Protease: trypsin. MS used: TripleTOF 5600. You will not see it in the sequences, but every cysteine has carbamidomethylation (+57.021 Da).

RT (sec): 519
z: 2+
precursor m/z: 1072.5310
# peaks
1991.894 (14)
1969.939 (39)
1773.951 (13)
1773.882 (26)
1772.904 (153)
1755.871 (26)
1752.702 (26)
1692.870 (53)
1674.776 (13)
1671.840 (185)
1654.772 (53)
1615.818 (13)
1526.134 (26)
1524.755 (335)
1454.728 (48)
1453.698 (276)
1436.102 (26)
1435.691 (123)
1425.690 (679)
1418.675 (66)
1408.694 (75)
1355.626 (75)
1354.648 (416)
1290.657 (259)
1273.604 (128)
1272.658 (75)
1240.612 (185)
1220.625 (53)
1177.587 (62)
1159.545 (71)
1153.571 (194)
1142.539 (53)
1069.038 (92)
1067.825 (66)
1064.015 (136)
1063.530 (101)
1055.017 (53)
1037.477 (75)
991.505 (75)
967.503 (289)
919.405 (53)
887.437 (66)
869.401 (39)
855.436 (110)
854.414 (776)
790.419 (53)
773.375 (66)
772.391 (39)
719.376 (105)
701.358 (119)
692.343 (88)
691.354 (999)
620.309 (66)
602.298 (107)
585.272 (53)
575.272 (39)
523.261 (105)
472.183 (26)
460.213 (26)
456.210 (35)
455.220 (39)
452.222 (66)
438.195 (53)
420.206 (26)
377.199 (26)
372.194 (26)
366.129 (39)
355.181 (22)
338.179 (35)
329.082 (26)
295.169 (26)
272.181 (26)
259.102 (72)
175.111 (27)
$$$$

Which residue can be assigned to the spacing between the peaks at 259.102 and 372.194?
Spacing 113.092 -> leucine or isoleucine (L/I), residue mass 113.084.

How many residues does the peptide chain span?
19 amino acid residues.

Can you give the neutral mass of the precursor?
2143.047 Da, calculated as (m/z − 1.00728) × 2.

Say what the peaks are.
338.18: y2 +YR, 452.22: y3 +N, 523.26: y4 +A, 691.35: y6 +PA, 854.41: y7 +Y, 967.50: y8 +I, 1153.57: y9 +W, 1240.61: y10 +S, 1354.65: y11 +N, 1425.69: y12 +A, 1524.76: y13 +V, 1671.84: y14 +F, 1772.90: y15 +T, 259.10: b3 +SGN, 372.19: b4 +L, 620.31: b6 +TF, 719.38: b7 +V, 790.42: b8 +A, 1177.59: b11 +NSW, 1290.66: b12 +I, 1453.70: b13 +Y, 1692.87: b16 +PAA, 1969.94: b18 +NY, 1654.77: y14-NH3, 1755.87: y15-NH3, 991.51: y17-H2O²⁺, 455.22: b5-H2O, 456.21: b5-NH3, 602.30: b6-H2O, 701.36: b7-H2O, 772.39: b8-H2O, 773.38: b8-NH3, 887.44: b9-NH3, 1159.55: b11-H2O, 1272.66: b12-H2O, 1273.60: b12-NH3, 1435.69: b13-H2O, 1063.53: precursor-H2O²⁺, 1064.02: precursor-NH3²⁺

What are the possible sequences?
* SGNLTFVANSWIYPAANYR - 99%